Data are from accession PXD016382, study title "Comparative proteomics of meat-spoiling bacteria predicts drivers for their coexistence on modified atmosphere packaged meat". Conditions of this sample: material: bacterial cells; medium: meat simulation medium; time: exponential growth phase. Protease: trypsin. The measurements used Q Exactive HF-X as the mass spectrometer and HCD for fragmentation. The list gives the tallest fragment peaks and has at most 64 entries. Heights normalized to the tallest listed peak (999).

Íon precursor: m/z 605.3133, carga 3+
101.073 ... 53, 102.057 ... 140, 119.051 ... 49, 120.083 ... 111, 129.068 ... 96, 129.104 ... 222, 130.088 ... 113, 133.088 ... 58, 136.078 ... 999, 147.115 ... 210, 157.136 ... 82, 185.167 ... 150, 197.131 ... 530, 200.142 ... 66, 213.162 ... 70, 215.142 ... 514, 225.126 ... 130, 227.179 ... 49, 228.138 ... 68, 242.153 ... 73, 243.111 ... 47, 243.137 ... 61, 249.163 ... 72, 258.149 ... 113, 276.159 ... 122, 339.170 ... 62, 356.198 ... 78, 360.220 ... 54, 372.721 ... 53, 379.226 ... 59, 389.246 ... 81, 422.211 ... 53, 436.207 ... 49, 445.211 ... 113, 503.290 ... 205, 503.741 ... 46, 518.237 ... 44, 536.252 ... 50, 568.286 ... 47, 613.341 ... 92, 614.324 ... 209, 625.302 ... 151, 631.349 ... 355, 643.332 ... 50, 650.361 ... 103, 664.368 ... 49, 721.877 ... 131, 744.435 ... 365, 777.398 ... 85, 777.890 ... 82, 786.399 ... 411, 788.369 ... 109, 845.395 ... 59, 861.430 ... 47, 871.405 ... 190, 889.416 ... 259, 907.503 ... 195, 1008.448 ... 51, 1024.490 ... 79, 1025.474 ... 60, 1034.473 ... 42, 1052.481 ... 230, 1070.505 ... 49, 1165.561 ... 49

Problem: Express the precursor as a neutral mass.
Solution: That works out to 1812.918 Da: (m/z − 1.00728) × 3.

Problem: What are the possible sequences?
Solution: EIEDRYTYLQNLEK
Confidence in the match: high

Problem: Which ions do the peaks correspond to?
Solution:
immonium Y 136.078
a2 215.142
y12²⁺ 786.399
y6 744.435
y5 631.349
b7-H2O 889.416
b8-H2O 1052.481
y1-H2O 129.104
y1 147.115
y5-NH3 614.324
y4 503.290
y7 907.503
b5-H2O 625.302
a1 102.057
y11²⁺ 721.877
b2-H2O 225.126
y2 276.159
b7-H2O²⁺ 445.211
y1-NH3 130.088
y2-H2O 258.149
b6-H2O 788.369
y5-H2O 613.341
y12-H2O²⁺ 777.398
y12-NH3²⁺ 777.890
y3 389.246
LQN internal 356.198
LQ internal 242.153
NL internal 228.138
NL-CO internal 200.142
b2 243.137
immonium Q 101.073
y6²⁺ 372.721
DRYT internal 536.252
b9-H2O 1165.561
y10²⁺ 664.368
QN internal 243.111